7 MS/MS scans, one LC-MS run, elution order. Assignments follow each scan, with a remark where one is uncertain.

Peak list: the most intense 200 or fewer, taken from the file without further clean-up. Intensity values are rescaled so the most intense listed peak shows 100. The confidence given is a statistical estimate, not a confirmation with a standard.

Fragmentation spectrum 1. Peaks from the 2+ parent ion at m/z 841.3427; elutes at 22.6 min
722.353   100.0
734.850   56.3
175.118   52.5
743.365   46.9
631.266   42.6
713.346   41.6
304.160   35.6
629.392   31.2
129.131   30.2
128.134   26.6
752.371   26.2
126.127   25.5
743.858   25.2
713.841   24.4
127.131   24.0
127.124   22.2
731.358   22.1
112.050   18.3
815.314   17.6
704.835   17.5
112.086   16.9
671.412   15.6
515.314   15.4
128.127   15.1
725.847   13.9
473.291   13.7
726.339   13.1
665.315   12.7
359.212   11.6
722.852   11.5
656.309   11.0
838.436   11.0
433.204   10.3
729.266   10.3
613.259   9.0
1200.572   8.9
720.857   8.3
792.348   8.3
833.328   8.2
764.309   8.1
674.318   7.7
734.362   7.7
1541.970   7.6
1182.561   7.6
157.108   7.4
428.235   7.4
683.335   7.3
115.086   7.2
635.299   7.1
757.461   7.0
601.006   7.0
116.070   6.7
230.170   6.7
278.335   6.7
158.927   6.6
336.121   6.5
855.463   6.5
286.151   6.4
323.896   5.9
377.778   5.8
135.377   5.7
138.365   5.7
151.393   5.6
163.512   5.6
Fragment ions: y1 = 175.12 | y2 = 304.16 | y3 = 433.20 | b1 = 359.21 | b2 = 515.31 | b3 = 671.41 | y1-H2O = 157.11 | y2-H2O = 286.15 | y5-H3PO4 = 631.27 | b5-H3PO4 = 855.46 | b5-H3PO4²⁺ = 428.24 | p-H3PO4²⁺ = 792.35 | imm. R-NH3 = 112.09 | intact tag = 230.17 | reporter ion = 126.13 | reporter ion = 127.12 | reporter ion = 127.13 | reporter ion = 128.13 | reporter ion = 128.13 | reporter ion = 129.13
Likeliest peptide: (tmt)-ERRS(ph)DS(ph)EEER
Confidence in the match: 0.90
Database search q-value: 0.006
Protein's organism: Homo sapiens
Observed mass: 1680.671 Da

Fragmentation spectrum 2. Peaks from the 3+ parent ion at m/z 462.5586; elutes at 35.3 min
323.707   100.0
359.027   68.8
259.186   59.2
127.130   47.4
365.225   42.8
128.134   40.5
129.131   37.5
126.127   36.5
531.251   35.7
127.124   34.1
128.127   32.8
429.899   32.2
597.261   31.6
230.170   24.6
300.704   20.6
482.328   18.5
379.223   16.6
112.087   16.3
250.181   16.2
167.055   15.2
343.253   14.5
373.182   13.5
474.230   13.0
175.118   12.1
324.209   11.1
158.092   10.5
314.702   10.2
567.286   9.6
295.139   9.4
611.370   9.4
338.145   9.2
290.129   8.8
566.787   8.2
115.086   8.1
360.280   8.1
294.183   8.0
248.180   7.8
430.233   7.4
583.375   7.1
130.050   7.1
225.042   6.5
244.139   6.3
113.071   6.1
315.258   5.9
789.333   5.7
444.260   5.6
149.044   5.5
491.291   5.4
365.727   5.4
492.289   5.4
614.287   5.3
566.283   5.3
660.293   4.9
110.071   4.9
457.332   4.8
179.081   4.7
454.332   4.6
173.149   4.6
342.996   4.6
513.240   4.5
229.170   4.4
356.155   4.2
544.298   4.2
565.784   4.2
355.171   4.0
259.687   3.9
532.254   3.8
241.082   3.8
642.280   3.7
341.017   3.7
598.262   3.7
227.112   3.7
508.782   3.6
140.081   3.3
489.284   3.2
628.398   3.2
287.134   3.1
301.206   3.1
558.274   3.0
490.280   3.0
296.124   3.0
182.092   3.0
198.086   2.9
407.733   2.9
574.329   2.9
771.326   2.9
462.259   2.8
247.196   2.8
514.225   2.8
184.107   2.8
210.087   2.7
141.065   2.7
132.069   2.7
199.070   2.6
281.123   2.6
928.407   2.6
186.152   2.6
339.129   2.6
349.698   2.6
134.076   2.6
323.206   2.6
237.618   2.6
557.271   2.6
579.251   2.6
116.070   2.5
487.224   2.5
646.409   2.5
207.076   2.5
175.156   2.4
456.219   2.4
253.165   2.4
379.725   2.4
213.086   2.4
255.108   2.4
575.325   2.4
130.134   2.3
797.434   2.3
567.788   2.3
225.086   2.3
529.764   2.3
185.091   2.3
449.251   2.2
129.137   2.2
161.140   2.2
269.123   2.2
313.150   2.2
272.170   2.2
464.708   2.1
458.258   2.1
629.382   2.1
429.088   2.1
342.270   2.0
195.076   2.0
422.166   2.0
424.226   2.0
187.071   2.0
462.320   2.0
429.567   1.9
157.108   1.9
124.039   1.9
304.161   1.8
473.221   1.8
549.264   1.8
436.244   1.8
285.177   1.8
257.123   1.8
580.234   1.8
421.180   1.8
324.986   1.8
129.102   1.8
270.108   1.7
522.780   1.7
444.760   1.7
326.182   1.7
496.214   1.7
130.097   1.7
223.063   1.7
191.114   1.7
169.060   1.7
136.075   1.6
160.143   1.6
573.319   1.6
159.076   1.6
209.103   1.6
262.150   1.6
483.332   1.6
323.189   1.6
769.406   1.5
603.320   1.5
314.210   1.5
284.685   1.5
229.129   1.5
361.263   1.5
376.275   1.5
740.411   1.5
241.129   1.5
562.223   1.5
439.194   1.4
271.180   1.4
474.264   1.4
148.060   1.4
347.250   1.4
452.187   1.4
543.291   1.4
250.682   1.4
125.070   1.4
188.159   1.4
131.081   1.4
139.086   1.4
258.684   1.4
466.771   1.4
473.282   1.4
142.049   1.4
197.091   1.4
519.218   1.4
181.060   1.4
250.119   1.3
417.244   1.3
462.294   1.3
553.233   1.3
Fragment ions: y1 = 175.12 | b3 = 628.40 | b3²⁺ = 314.70 | b4²⁺ = 365.23 | b6²⁺ = 458.26 | b7²⁺ = 522.78 | y1-H2O = 157.11 | y1-NH3 = 158.09 | y2-H3PO4 = 244.14 | y3-H3PO4 = 373.18 | y6-H3PO4 = 660.29 | b3-NH3 = 611.37 | b6-H2O²⁺ = 449.25 | p-H3PO4³⁺ = 429.90 | imm. R-NH3 = 112.09 | intact tag = 230.17 | reporter ion = 126.13 | reporter ion = 127.12 | reporter ion = 127.13 | reporter ion = 128.13 | reporter ion = 128.13 | reporter ion = 129.13 | reporter ion = 129.14 | reporter ion = 130.13 | b4²⁺ 13C = 365.73 | p-H3PO4³⁺ 13C = 430.23
Likeliest peptide: (tmt)-RELTDAES(ph)R
Confidence in the match: 0.45
Observed mass: 1384.654 Da

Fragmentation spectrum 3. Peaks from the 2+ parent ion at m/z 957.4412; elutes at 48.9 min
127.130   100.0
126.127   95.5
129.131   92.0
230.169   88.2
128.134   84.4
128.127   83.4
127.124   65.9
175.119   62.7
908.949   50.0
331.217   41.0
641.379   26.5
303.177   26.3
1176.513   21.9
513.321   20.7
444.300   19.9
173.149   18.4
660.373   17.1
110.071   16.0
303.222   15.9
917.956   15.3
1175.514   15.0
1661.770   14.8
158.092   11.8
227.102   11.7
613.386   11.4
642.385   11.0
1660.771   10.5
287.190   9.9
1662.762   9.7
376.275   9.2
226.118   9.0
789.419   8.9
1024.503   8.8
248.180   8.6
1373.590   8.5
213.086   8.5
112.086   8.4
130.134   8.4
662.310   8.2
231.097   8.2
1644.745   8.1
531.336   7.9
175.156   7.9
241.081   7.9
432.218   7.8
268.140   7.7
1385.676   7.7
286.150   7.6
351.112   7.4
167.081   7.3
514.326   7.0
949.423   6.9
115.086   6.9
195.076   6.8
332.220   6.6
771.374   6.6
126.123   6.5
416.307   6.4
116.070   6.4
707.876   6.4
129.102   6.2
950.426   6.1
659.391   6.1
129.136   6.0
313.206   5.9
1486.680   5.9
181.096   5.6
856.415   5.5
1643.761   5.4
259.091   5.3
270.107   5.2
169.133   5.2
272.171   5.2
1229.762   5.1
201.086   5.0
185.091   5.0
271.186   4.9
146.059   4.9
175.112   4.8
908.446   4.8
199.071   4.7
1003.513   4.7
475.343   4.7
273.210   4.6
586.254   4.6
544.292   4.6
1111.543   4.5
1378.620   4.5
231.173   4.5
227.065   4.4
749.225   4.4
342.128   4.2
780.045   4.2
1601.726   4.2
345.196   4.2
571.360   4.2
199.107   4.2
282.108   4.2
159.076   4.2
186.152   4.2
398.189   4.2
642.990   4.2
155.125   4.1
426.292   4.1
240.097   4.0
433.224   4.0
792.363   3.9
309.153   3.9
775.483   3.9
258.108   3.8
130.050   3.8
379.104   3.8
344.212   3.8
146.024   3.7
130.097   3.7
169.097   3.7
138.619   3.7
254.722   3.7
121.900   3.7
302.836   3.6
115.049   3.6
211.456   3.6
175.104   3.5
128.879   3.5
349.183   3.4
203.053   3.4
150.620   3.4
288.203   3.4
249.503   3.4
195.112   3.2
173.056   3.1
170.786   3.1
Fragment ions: y1 = 175.12 | y2 = 303.18 | y3 = 432.22 | y5 = 662.31 | y8 = 949.42 | y10 = 1175.51 | b1 = 331.22 | b2 = 444.30 | y1-NH3 = 158.09 | y2-NH3 = 286.15 | b2-H2O = 426.29 | b3-H3PO4 = 513.32 | b4-H3PO4 = 641.38 | a1 = 303.22 | a2 = 416.31 | p-H3PO4²⁺ = 908.45 | imm. R-NH3 = 112.09 | intact tag = 230.17 | reporter ion = 126.12 | reporter ion = 126.13 | reporter ion = 127.12 | reporter ion = 127.13 | reporter ion = 128.13 | reporter ion = 128.13 | reporter ion = 129.13 | reporter ion = 129.14 | reporter ion = 130.13 | intact tag 13C = 231.17 | b1 13C = 332.22 | y3 13C = 433.22 | b3-H3PO4 13C = 514.33 | b4-H3PO4 13C = 642.39 | y8 13C = 950.43
Likeliest peptide: (tmt)-TLS(ph)QPEASETEEQR
Confidence in the match: 0.90
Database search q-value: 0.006
Protein's organism: Homo sapiens
Observed mass: 1912.868 Da

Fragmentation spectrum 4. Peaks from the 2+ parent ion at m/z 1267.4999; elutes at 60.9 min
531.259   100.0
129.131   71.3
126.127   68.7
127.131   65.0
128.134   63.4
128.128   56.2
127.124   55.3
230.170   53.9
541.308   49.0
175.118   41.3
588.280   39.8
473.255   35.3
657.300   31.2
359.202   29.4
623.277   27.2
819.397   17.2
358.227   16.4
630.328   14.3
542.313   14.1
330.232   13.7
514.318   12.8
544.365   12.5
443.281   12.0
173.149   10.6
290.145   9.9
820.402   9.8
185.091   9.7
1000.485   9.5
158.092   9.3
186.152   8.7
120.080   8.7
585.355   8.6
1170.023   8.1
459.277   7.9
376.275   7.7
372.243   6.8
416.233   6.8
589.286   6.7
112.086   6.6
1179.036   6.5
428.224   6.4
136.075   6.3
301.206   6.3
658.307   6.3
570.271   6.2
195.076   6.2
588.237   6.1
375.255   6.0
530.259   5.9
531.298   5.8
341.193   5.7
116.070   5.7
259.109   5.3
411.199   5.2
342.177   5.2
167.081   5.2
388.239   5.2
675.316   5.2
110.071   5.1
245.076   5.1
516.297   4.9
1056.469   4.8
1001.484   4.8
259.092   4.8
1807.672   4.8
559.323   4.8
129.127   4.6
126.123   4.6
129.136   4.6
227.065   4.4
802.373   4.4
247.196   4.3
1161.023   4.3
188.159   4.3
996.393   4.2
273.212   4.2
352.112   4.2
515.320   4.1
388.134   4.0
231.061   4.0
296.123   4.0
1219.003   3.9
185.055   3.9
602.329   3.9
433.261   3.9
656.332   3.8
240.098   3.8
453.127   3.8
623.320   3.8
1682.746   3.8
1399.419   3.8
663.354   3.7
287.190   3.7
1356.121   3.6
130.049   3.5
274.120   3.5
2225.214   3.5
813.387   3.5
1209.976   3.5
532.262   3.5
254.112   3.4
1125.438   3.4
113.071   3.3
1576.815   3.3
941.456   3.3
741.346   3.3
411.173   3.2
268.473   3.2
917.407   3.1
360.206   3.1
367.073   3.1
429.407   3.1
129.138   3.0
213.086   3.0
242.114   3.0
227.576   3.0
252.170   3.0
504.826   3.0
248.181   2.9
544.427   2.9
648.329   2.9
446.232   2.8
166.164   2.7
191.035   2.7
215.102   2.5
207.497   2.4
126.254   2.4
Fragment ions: y1 = 175.12 | y3 = 359.20 | b1 = 358.23 | b2 = 473.26 | b3 = 588.28 | b4 = 675.32 | b7 = 996.39 | y1-NH3 = 158.09 | y3-H2O = 341.19 | y3-NH3 = 342.18 | y4-H3PO4 = 428.22 | y5-H3PO4 = 541.31 | y6-H3PO4 = 656.33 | y7-H3PO4 = 819.40 | b3-H2O = 570.27 | b4-H2O = 657.30 | b9-H3PO4 = 1056.47 | a1 = 330.23 | imm. R-NH3 = 112.09 | imm. Y = 136.08 | intact tag = 230.17 | reporter ion = 126.12 | reporter ion = 126.13 | reporter ion = 127.12 | reporter ion = 127.13 | reporter ion = 128.13 | reporter ion = 128.13 | reporter ion = 129.13 | reporter ion = 129.13 | reporter ion = 129.14 | reporter ion = 129.14 | y3 13C = 360.21 | y5-H3PO4 13C = 542.31 | b3 13C = 589.29 | b4-H2O 13C = 658.31 | y7-H3PO4 13C = 820.40
Likeliest peptide: (tmt)-QDDSPS(ph)GASYGQDYDLS(ph)PSR
Confidence in the match: 0.35
Not ruled out: (tmt)-QDDS(ph)PSGASYGQDYDLS(ph)PSR (0.20); (tmt)-QDDSPSGAS(ph)YGQDYDLS(ph)PSR (0.10); (tmt)-QDDSPSGASY(ph)GQDYDLS(ph)PSR (0.05)
Observed mass: 2532.985 Da

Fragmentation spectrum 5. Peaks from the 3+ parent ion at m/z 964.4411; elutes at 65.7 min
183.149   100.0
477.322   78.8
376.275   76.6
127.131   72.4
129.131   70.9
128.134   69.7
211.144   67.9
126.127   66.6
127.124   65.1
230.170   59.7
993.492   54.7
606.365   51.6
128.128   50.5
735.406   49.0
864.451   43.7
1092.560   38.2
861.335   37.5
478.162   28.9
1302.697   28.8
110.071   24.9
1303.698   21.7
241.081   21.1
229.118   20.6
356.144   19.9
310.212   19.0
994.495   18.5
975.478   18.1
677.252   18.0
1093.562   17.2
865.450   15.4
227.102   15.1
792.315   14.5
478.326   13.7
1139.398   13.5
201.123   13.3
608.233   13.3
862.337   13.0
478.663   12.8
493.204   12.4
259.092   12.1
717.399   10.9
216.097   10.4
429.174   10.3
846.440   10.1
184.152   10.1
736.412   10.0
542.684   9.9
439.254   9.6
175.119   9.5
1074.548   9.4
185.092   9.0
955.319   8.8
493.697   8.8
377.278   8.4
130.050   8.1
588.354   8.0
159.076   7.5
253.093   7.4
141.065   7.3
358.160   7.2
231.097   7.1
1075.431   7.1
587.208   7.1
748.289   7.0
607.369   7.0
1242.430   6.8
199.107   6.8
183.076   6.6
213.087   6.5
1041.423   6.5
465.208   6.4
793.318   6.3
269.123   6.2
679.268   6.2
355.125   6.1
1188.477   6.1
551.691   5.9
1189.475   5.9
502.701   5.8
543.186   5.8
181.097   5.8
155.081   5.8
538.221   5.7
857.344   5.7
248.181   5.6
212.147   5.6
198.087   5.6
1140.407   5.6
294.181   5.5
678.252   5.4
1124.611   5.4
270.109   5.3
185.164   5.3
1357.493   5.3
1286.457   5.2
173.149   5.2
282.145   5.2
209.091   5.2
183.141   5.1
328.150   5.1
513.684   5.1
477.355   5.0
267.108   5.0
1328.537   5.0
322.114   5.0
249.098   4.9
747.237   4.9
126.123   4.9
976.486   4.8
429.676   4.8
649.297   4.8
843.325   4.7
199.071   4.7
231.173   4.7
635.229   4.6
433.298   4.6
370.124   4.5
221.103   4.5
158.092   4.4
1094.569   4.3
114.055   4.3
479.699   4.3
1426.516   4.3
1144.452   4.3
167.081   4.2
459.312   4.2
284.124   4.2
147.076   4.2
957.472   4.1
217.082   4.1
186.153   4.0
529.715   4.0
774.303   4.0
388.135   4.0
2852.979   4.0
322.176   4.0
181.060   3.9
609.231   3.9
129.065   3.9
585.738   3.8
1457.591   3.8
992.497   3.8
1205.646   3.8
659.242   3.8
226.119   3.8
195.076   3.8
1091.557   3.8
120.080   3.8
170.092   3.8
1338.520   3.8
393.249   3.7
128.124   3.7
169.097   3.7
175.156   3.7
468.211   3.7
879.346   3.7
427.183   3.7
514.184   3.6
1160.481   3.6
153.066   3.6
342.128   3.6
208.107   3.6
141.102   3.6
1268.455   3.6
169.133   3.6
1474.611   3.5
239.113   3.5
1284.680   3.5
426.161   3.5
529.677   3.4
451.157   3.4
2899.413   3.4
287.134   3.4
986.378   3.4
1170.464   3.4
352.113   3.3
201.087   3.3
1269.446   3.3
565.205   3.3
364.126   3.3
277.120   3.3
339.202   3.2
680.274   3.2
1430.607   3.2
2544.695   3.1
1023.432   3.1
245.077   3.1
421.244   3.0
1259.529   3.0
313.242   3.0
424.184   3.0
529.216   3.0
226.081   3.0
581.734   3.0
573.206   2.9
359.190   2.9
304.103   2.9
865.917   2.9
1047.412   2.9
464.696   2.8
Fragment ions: no assignments
Likeliest peptide: unidentified
Observed mass: 2890.301 Da

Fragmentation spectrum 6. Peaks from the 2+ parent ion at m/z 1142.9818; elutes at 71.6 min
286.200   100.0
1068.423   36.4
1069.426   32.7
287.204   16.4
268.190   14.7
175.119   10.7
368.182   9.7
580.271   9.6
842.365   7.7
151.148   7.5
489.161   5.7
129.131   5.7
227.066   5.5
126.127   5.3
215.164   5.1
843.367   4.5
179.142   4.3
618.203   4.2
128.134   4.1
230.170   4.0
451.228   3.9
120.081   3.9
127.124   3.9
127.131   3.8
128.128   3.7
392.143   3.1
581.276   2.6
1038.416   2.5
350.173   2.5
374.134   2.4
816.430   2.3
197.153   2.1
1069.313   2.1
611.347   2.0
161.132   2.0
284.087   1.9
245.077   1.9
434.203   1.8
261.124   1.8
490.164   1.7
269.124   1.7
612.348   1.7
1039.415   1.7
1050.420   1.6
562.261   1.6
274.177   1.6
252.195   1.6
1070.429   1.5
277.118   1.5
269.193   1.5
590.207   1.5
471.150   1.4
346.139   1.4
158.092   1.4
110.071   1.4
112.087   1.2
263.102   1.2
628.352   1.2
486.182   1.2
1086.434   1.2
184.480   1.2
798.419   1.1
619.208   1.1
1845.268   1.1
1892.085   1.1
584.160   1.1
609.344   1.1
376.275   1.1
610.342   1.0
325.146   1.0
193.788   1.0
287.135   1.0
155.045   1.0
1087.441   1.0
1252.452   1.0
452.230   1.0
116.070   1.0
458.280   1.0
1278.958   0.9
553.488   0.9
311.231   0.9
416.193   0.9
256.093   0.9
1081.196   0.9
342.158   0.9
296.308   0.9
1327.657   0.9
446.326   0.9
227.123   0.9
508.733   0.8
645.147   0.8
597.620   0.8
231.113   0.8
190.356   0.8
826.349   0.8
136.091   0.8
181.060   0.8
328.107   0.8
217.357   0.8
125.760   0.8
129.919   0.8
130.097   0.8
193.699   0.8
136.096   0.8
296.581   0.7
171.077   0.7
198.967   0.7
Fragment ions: no assignments
Likeliest peptide: none found
Observed mass: 2283.949 Da

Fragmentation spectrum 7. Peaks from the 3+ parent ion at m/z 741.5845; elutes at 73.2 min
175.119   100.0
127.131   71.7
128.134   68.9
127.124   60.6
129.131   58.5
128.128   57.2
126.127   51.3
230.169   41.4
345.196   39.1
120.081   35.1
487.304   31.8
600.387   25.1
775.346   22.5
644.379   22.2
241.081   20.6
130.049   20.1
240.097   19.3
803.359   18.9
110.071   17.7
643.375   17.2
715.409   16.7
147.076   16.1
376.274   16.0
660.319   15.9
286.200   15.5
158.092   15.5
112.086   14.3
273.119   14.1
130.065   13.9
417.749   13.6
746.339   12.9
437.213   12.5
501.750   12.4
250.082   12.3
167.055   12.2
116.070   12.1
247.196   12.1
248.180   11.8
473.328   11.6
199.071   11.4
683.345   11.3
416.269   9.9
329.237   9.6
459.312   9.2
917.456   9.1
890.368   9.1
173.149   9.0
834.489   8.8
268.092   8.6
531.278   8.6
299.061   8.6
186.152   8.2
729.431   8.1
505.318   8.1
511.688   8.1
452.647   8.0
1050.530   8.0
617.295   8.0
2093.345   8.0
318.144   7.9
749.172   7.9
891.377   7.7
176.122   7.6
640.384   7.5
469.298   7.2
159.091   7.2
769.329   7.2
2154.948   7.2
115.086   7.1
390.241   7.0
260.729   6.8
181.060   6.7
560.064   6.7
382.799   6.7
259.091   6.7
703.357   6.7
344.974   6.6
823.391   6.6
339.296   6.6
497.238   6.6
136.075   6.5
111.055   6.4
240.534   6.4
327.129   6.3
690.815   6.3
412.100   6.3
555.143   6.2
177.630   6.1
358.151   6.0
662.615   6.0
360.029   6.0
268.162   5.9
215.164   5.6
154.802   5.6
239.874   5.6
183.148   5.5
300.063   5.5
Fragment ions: no assignments
Likeliest peptide: no reliable match
Observed mass: 2221.732 Da

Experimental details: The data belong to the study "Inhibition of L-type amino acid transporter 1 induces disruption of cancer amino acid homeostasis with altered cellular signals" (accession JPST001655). Organism(s): Homo sapiens. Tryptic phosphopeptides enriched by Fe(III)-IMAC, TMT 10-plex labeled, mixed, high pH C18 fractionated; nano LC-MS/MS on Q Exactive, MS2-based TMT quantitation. Conditions of this sample: material: biliary tract cancer cells; strain: KKU-100; time: 15 min; extract: Fe(III)-IMAC phosphopeptide enrichment. The proteins had been digested by trypsin. Analysis was carried out on Q Exactive.